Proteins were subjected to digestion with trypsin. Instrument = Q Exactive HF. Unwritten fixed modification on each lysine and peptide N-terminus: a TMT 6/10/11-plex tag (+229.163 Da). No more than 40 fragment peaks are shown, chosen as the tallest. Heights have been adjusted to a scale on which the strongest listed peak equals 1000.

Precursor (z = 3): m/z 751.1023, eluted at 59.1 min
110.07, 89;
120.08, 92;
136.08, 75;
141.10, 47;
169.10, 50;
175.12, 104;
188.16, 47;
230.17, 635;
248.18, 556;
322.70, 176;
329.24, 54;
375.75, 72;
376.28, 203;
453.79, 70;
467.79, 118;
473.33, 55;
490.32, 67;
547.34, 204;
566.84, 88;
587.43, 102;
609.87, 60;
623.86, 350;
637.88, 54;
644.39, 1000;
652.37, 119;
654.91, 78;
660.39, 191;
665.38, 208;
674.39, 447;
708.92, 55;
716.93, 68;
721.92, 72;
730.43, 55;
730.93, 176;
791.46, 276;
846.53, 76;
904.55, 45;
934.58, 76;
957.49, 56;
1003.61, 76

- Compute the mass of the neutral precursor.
  2250.285 Da, from (m/z − 1.00728) × 3.

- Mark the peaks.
  376.28 y(1)+ +K, 490.32 y(2)+ +N, 547.34 y(3)+ +G, 644.39 y(4)+ +P, 322.70 y(4)++, 791.46 y(5)+ +F, 904.55 y(6)+ +L, 587.43 b(1)+ +K, 375.75 b(2)++ +Y, 934.58 b(4)+ +PS, 467.79 b(4)++, 566.84 b(6)++ +PT, 623.86 b(7)++ +N, 674.39 b(8)++ +T, 730.93 b(9)++ +L, 665.38 b(8)-H2O++, 721.92 b(9)-H2O++, 120.08 F immonium, 136.08 Y immonium, 230.17 tag ion

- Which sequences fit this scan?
  KYPSPTNTLFPGNK
P(correct): 99%

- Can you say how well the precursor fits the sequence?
  The theoretical m/z is 751.1066, which gives an error of -5.8 ppm.

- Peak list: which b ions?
  b1, b2, b4, b6, b7, b8 and b9.

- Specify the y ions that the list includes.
  y1, y2, y3, y4, y5 and y6.

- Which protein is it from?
  N-terminal asparagine amidase (NTAN1, A0A5F5PVE4), residues 313 to 326.